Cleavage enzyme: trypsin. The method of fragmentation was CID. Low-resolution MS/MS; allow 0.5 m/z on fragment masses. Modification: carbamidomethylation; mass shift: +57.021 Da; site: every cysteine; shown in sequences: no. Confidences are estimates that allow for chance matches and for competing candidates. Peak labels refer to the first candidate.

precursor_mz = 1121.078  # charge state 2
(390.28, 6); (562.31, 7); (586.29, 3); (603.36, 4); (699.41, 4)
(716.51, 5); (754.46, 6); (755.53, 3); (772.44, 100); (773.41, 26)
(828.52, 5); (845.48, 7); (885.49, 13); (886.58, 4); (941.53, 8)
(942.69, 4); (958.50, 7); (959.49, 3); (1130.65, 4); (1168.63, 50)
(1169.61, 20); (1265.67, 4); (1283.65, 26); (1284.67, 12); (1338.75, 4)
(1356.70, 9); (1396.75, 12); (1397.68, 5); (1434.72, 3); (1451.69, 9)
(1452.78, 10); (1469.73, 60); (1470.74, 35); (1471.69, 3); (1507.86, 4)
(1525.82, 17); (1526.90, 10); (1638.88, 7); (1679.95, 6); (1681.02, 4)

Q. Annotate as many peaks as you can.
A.
390.28,y(4)
562.31,y(6)
586.29,b(5)-NH3
603.36,b(5)
699.41,b(6)-NH3
716.51,b(6)
754.46,y(8)-H2O
755.53,y(8)-H2O iso1
772.44,y(8)
773.41,y(8) iso1
828.52,b(7)-NH3
845.48,b(7)
885.49,y(9)
886.58,y(9) iso1
941.53,b(8)-NH3
942.69,b(8)-NH3 iso1
958.50,b(8)
959.49,b(8) iso1
1130.65,b(10)
1168.63,y(12)
1169.61,y(12) iso1
1265.67,y(13)-H2O
1283.65,y(13)
1284.67,y(13) iso1
1338.75,b(12)-H2O
1356.70,b(12)
1396.75,y(14)
1397.68,y(14) iso1
1451.69,b(13)-H2O
1452.78,b(13)-NH3
1469.73,b(13)
1470.74,b(13) iso1
1507.86,y(15)-H2O
1525.82,y(15)
1526.90,y(15) iso1
1638.88,y(16)
1679.95,b(15)
1681.02,b(15) iso1

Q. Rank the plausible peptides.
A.
1. IDNLFIELDGPEIPIGDGSAR (very high, 99%)

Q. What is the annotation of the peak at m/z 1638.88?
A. That peak, m/z 1638.88, is y(16): the last 16 residues (IELDGPEIPIGDGSAR), charge 1+.

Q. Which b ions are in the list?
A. b5, b6, b7, b8, b10, b12, b13 and b15.